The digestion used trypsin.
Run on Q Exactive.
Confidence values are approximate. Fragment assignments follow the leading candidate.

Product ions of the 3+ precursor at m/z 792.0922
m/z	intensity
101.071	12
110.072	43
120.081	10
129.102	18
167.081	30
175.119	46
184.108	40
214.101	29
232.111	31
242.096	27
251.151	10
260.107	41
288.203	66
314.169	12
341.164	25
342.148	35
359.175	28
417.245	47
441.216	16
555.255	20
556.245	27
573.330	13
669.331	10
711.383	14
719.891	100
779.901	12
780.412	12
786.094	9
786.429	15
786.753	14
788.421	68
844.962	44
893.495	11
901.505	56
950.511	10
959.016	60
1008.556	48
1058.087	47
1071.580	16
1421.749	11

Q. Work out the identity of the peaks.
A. a1+ at 101.071; imm H at 110.072; y1+ at 175.119; a2+ at 232.111; b2-H2O+ at 242.096; int. LH at 251.151; b2+ at 260.107; y2+ at 288.203; int. VVD at 314.169; b3-H2O+ at 341.164; b3-NH3+ at 342.148; b3+ at 359.175; y3+ at 417.245; b4-NH3+ at 441.216; b5-H2O+ at 555.255; b5-NH3+ at 556.245; b6-NH3+ at 669.331; y12-NH3++ at 711.383; y12++ at 719.891; y13-NH3++ at 779.901; parent-H2O+++ at 786.094; parent-H2O+++ 13C at 786.429; y13++ at 788.421; y14++ at 844.962; y15++ at 901.505; y16-NH3++ at 950.511; y16++ at 959.016; y17++ at 1008.556; y18++ at 1058.087; y9+ at 1071.580; y12-NH3+ at 1421.749

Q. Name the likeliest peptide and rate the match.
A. {"QMVVDILHPNRPNISKDELR": "99%"}

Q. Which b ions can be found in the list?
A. b2 and b3.

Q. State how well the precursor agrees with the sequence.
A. That is an error of -1.7 ppm, since the calculated m/z is 792.0935.